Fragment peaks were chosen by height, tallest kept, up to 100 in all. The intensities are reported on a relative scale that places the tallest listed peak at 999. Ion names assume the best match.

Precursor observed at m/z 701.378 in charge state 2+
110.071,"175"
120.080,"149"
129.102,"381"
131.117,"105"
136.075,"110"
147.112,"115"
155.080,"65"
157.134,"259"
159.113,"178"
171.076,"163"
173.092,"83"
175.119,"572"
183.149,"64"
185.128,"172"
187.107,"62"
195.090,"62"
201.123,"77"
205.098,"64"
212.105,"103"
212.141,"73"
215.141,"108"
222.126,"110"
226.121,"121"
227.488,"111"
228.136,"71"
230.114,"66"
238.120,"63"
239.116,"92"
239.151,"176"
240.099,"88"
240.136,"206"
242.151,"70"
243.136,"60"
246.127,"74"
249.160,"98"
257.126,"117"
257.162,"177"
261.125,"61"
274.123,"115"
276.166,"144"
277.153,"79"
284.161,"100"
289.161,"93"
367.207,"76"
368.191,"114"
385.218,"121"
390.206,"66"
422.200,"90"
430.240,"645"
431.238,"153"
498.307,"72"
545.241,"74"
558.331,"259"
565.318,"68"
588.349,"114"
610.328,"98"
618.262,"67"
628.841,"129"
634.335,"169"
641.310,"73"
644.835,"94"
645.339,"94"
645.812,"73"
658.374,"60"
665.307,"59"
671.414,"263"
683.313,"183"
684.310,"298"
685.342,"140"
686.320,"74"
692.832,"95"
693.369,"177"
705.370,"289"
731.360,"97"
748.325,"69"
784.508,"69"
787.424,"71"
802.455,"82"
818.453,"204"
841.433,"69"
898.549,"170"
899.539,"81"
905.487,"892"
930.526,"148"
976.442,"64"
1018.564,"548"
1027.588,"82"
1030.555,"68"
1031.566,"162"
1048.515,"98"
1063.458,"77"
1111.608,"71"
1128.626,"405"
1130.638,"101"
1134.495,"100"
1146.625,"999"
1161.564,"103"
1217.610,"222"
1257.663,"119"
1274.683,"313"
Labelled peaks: 430.240 is y4, 175.119 is y1, 1128.626 is y10, 671.414 is y6, 558.331 is y5, 898.549 is y8, 276.166 is y2, 274.123 is b2, 644.835 is y11++, 645.339 is y11++ 13C, 1027.588 is y9, 246.127 is a2, 1111.608 is y10-NH3, 784.508 is y7, 618.262 is b5
Sequence: LC(+57.02)TENLLKPGTR (99%)
Molecular formula: C59H104N18O19S | Theoretical neutral mass: 1400.7446 Da | Explained intensity: 21% | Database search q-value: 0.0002

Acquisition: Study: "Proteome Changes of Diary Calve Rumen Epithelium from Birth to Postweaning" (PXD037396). Sample source (organism): Bos taurus. The enzyme used for digestion was trypsin. Instrument: Q Exactive HF; fragmentation: HCD.